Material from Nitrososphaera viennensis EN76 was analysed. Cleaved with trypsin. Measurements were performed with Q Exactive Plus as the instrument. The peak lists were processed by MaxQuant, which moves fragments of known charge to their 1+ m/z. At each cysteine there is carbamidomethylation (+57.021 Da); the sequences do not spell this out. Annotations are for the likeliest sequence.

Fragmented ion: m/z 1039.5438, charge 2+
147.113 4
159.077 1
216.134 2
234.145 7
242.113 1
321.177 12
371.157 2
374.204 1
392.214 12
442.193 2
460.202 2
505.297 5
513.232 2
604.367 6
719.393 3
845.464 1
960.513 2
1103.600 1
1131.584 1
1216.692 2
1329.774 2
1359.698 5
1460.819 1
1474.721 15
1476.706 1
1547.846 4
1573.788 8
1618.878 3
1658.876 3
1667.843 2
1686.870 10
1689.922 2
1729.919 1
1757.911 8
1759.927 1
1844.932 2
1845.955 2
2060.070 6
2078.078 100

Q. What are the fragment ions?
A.
* 147.113 = y(1)
* 159.077 = b(2)
* 216.134 = y(2)-H2O
* 234.145 = y(2)
* 242.113 = b(3)-H2O
* 321.177 = y(3)
* 371.157 = b(4)-H2O
* 374.204 = y(4)-H2O
* 392.214 = y(4)
* 442.193 = b(5)-H2O
* 460.202 = b(5)
* 505.297 = y(5)
* 513.232 = b(6)-H2O
* 604.367 = y(6)
* 719.393 = y(7)
* 845.464 = y(16)++
* 960.513 = y(18)++
* 1103.600 = y(10)
* 1131.584 = b(11)
* 1216.692 = y(11)
* 1329.774 = y(12)
* 1359.698 = b(13)
* 1460.819 = y(13)
* 1474.721 = b(14)
* 1547.846 = y(14)
* 1573.788 = b(15)
* 1618.878 = y(15)
* 1658.876 = a(16)
* 1686.870 = b(16)
* 1689.922 = y(16)
* 1729.919 = a(17)
* 1757.911 = b(17)
* 1844.932 = b(18)
* 2078.078 = prec

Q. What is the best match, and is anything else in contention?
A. SATEAASMILRIDDVIASSK (near certain, 99%)